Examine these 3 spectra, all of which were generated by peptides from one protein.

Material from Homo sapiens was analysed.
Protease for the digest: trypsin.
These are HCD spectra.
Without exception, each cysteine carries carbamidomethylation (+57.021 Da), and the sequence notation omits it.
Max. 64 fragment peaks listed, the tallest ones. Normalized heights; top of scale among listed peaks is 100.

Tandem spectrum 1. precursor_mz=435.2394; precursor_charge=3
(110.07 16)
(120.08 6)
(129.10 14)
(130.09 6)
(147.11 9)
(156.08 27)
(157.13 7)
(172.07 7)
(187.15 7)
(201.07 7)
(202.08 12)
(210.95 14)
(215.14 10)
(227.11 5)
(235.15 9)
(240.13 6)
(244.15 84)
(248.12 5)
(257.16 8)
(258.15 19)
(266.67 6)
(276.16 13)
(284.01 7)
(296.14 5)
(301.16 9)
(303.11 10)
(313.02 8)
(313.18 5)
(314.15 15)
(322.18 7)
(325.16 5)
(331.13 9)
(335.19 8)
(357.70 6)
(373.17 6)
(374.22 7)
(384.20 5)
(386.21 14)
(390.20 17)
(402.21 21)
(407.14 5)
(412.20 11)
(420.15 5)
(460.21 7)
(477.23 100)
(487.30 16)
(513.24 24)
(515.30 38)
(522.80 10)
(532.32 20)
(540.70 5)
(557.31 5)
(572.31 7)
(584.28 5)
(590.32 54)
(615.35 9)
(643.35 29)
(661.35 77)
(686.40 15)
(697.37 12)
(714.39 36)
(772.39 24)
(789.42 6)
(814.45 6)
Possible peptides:
  [Carbamyl]-TRTLQALSNEK 0.99
Assignments: 147.11 y1 | 276.16 y2 | 390.20 y3 | 477.23 y4 | 590.32 y5 | 661.35 y6 | 789.42 y7 | 335.19 y9^3 | 301.16 b2 | 402.21 b3 | 515.30 b4 | 643.35 b5 | 322.18 b5^2 | 714.39 b6 | 357.70 b6^2 | 129.10 y1-H2O | 130.09 y1-NH3 | 258.15 y2-H2O | 373.17 y3-NH3 | 460.21 y4-NH3 | 572.31 y5-H2O | 772.39 y7-NH3 | 386.21 y7-H2O^2 | 384.20 b3-H2O | 313.18 b5-H2O^2 | 697.37 b6-NH3 | 374.22 a3 | 487.30 a4 | 686.40 a6 | 187.15 int. TL-CO | 202.08 int. SN | 215.14 int. TL | 331.13 int. SNE

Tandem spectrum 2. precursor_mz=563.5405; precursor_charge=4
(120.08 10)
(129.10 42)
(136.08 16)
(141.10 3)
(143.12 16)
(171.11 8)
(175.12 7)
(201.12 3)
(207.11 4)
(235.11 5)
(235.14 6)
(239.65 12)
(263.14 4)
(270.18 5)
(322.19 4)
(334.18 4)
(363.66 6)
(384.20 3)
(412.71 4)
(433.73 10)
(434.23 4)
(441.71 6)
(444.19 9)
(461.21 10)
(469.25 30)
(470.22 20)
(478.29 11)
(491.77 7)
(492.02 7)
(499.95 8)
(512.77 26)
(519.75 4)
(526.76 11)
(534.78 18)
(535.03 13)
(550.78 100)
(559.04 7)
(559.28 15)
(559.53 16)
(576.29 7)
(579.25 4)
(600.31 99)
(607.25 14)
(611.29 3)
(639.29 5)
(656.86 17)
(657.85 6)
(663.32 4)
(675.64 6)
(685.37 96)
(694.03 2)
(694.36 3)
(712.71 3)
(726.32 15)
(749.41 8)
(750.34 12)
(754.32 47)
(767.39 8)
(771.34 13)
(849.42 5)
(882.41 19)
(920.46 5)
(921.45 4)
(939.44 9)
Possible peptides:
  N[Deamidated]GDRYFKGIVYAVSSDRFR 0.99
Assignments: 175.12 y1 | 322.19 y2 | 478.29 y3 | 239.65 y3^2 | 767.39 y6 | 384.20 y6^2 | 433.73 y7^2 | 469.25 y8^2 | 550.78 y9^2 | 600.31 y10^2 | 656.86 y11^2 | 685.37 y12^2 | 749.41 y13^2 | 499.95 y13^3 | 491.77 y16^4 | 712.71 y18^3 | 534.78 y18^4 | 444.19 b4 | 607.25 b5 | 754.32 b6 | 882.41 b7 | 441.71 b7^2 | 939.44 b8 | 470.22 b8^2 | 526.76 b9^2 | 576.29 b10^2 | 663.32 y5-NH3 | 849.42 y7-NH3 | 920.46 y8-NH3 | 461.21 b8-H2O^2 | 579.25 a5 | 726.32 a6 | 559.04 parent-H2O^4 | 559.28 parent-NH3^4 | 143.12 int. GI-CO | 171.11 int. GI | 207.11 int. YA-CO | 235.11 int. YA | 235.14 int. VY-CO | 263.14 int. VY | 270.18 int. GIV | 334.18 int. VYA | 120.08 Imm-F | 136.08 Imm-Y | 492.02 y16^4+i | 535.03 y18^4+i | 559.53 parent-NH3^4+i

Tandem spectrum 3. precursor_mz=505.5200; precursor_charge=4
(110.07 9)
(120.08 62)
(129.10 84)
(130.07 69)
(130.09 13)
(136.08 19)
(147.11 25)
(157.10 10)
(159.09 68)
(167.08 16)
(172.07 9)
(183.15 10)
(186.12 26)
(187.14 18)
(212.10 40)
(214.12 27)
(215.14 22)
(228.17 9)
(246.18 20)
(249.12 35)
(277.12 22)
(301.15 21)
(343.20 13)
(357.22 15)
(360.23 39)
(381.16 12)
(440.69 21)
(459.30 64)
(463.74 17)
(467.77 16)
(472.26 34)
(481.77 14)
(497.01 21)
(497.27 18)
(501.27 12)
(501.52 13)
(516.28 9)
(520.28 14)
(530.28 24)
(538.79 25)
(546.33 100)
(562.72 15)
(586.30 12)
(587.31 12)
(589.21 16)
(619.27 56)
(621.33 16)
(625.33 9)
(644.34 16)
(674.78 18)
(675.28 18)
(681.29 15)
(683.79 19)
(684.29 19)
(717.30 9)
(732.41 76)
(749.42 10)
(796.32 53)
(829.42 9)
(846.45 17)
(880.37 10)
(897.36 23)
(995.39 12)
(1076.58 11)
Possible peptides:
  KVEYTKNVNPNWSVNVK 0.90
Assignments: 147.11 y1 | 246.18 y2 | 360.23 y3 | 459.30 y4 | 546.33 y5 | 732.41 y6 | 846.45 y7 | 472.26 y8^2 | 228.17 b2 | 357.22 b3 | 520.28 b4 | 621.33 b5 | 749.42 b6 | 481.77 b8^2 | 1076.58 b9 | 538.79 b9^2 | 587.31 b10^2 | 644.34 b11^2 | 129.10 y1-H2O | 130.09 y1-NH3 | 343.20 y3-NH3 | 829.42 y7-NH3 | 463.74 y8-NH3^2 | 530.28 b9-NH3^2 | 501.27 parent-NH3^4 | 186.12 int. NV-CO | 212.10 int. NP | 214.12 int. NV | 301.15 int. SVN | 136.08 Imm-Y | 159.09 Imm-W | 501.52 parent-NH3^4+i

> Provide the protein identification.
Neuronal migration protein doublecortin (DCX, O43602).

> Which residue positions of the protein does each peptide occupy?
TRTLQALSNEK (40-50), NGDRYFKGIVYAVSSDRFR (60-78), KVEYTKNVNPNWSVNVK (135-151).

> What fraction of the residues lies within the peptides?
47 of 365 residues, which is 13%.